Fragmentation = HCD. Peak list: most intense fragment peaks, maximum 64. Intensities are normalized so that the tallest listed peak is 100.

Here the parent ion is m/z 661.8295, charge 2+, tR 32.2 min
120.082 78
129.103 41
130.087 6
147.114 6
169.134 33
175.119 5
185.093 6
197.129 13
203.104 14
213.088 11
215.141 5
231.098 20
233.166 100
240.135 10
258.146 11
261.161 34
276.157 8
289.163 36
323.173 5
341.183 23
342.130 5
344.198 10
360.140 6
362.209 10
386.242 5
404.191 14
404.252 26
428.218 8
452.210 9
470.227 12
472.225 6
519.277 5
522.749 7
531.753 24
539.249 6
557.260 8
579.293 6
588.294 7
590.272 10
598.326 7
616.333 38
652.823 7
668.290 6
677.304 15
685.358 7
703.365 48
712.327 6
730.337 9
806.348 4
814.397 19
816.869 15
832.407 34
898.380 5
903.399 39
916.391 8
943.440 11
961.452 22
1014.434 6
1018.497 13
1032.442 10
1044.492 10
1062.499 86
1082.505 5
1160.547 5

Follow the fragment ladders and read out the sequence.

Precursor m/z 661.8295, charge 2+, neutral mass 1321.644 Da.

y ladder as read from the C-terminus, with water plus a proton (19.018) as the base:
y1 147.114: +128.096 = K
y2 276.157: +129.043 = E
y3 404.252: +128.095 = K
y4 519.277: +115.025 = D
y5 616.333: +97.056 = P
y6 703.365: +87.032 = S
y7 832.407: +129.042 = E
y8 961.452: +129.045 = E
y9 1062.499: +101.047 = T
What is left from the last y ion to MH+: 260.15 = a gap (could be F + L/I, in either order)

b fragments, read from the N-terminus, starting with one proton (1.007):
b2 261.161: +260.154 = a gap (could be F + L/I, in either order)
b3 362.209: +101.048 = T

That gives <gap 260.154>TEESPDKEK; these steps do not settle the rest.

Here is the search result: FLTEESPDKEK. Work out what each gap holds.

260.154 Da is FL, whose residues add up to 260.152.
Total: 1321.640 Da calculated, 1321.644 Da from the precursor.

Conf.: confident, 99%
Fragment ions:
120.082	imm F
129.103	y1-H2O
130.087	y1-NH3
147.114	y1
185.093	SP internal
197.129	LT-H2O internal
203.104	TE-CO internal
213.088	PD internal
215.141	LT internal
231.098	TE internal
233.166	a2
258.146	y2-H2O
261.161	b2
276.157	y2
341.183	PDK internal
342.130	TEE-H2O internal
344.198	b3-H2O
360.140	TEE internal
362.209	b3
386.242	y3-H2O
404.252	y3
428.218	SPDK internal
470.227	PDKE internal
472.225	y8-H2O++
519.277	y4
522.749	y9-H2O++
531.753	y9++
579.293	y10-H2O++
588.294	y10++
598.326	y5-H2O
616.333	y5
652.823	prec-H2O++
685.358	y6-H2O
703.365	y6
814.397	y7-H2O
832.407	y7
943.440	y8-H2O
961.452	y8
1044.492	y9-H2O
1062.499	y9